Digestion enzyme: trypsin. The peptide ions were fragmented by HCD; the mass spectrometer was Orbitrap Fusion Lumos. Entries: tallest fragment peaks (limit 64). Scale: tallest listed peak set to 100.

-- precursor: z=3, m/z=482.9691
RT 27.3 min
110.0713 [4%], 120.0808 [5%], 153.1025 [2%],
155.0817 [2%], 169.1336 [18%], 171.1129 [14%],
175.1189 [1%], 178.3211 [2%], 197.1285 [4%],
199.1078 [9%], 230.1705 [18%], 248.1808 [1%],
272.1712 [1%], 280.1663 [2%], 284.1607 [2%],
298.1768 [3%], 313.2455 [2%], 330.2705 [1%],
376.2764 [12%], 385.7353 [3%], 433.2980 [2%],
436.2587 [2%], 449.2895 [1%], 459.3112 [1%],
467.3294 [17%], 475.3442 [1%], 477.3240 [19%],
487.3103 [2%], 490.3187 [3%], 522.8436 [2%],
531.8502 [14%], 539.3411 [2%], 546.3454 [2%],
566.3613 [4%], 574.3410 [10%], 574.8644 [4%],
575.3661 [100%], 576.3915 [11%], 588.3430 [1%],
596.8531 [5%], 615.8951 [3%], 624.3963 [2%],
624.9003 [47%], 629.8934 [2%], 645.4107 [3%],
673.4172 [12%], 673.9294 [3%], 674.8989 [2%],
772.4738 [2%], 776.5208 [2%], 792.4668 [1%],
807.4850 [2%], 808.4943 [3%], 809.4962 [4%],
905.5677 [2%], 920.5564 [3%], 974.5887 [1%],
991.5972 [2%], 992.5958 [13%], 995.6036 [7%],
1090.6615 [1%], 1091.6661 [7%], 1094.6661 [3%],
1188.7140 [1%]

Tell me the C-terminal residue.
Lysine, K.

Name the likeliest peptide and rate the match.
* TPVSEK(+229.16)VTK(+229.16) (very high, 99%)

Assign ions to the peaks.
169.1336  int. PV-CO
171.1129  a2
197.1285  int. PV
199.1078  b2
230.1705  intact tag
280.1663  b3-H2O
284.1607  int. PVS
298.1768  b3
376.2764  y1
436.2587  b6^2+
449.2895  y8^3+
459.3112  y2-H2O
467.3294  y4^2+
477.3240  y2
487.3103  int. EK(+229.16)
522.8436  y5-H2O^2+
531.8502  y5^2+
566.3613  y6-H2O^2+
574.3410  int. SEK(+229.16)
575.3661  y6^2+
576.3915  y3
615.8951  y7-H2O^2+
624.9003  y7^2+